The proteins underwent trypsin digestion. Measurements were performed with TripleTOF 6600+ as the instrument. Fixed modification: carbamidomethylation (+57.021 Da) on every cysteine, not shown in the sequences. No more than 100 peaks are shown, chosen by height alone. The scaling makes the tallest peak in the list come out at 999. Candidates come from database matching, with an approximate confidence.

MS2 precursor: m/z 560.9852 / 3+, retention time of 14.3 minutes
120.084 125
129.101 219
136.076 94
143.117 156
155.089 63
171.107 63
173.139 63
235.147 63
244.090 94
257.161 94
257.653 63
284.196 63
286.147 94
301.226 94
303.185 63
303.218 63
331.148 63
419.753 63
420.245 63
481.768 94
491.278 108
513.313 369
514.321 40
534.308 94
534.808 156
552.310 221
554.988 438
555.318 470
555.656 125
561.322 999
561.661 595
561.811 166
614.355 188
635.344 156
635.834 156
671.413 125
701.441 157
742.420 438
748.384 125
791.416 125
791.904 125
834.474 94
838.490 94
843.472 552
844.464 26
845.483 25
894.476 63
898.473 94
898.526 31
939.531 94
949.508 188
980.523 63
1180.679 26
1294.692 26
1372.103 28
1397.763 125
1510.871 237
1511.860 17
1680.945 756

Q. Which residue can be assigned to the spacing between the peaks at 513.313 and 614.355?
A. The difference is 101.042, which corresponds to threonine (T), residue mass 101.048.

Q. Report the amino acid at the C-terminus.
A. It is arginine (R).

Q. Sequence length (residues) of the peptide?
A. Peptide length = 17 residues.

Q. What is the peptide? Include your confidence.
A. AVLKFAAHTGATPIAGR
Match probability: 90%
Competing matches: -

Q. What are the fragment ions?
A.
m/z 513.313: y5
m/z 257.161: y5^2
m/z 614.355: y6
m/z 742.420: y8
m/z 843.472: y9
m/z 980.523: y10
m/z 635.344: y13^2
m/z 1397.763: y14
m/z 1510.871: y15
m/z 284.196: b3
m/z 701.441: b7
m/z 838.490: b8
m/z 419.753: b8^2
m/z 939.531: b9
m/z 534.308: b11^2
m/z 286.147: y3-17
m/z 481.768: y10-18^2
m/z 143.117: a2
m/z 554.988: parent-18^3
m/z 1680.945: parent
m/z 514.321: y5 13C
m/z 555.318: parent-18^3 13C
m/z 555.656: parent-18^3 13C2

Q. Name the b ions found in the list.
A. b3, b7, b8, b9 and b11.

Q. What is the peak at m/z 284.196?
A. The peak at m/z 284.196 is assigned to b3, which represents the first 3 residues (AVL), charge 1+.

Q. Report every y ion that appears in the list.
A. y5, y6, y8, y9, y10, y13, y14 and y15.